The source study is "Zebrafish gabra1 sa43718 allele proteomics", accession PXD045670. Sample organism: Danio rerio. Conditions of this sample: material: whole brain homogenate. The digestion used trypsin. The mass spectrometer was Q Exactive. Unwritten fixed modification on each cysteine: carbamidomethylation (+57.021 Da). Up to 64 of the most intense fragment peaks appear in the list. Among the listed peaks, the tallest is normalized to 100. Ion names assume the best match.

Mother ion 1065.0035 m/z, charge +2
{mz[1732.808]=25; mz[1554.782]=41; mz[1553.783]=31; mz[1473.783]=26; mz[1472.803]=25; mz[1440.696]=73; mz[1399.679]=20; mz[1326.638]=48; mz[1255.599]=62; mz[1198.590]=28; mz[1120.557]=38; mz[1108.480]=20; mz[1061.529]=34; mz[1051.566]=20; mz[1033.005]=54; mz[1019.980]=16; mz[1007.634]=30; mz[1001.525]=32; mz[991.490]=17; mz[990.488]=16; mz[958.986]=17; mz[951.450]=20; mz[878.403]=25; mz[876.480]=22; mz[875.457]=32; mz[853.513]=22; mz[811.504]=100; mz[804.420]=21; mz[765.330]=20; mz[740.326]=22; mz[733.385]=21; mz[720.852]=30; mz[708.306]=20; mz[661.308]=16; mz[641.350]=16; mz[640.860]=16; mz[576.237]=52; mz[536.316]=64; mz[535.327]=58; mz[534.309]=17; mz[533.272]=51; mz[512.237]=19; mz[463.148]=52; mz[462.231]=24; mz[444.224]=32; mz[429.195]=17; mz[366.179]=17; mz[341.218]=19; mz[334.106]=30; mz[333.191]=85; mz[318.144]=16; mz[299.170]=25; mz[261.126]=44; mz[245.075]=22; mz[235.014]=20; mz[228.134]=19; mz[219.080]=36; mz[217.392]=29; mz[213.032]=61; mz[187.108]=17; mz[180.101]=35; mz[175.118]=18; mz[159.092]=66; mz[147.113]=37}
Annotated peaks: y1 (147.11); y2 (333.19); y3 (462.23); y4 (533.27); y6 (733.39); y7 (804.42); y8 (875.46); y9 (990.49); y10 (1061.53); y11 (1198.59); y12 (1255.60); y13 (1326.64); y14 (1440.70); y14++ (720.85); y15 (1553.78); y19++ (991.49); b2 (219.08); b3 (334.11); b4 (463.15); b5 (576.24); y3-H2O (444.22); b5-CH4SO (512.24); b15-H2O++ (740.33); b18-CH4SO (1732.81); parent-CH4SO++ (1033.01); int(IN) (228.13); int(DE) (245.08); int(INA) (299.17); int(LIN) (341.22); int(ADEL) (429.20); W immonium (159.09); y15 isotope (1554.78)
Ranked matches:
* M(+15.99)ADELINAGHADAATVAEWK | 0.99
Molecular formula: C91H141N25O32S
Calculated monoisotopic mass: 2127.9895 Da
Mass error: +1.4 ppm
Matched intensity: 55%
Bond coverage: 18 of 19
Protein match: Spectrin beta chain (sptbn1, A0AB13A3L2)
Protein positions: 1681-1700
Protein's organism: Danio rerio
Measured neutral mass: 2127.992 Da
Order not fixed by the main ion series: T15-V16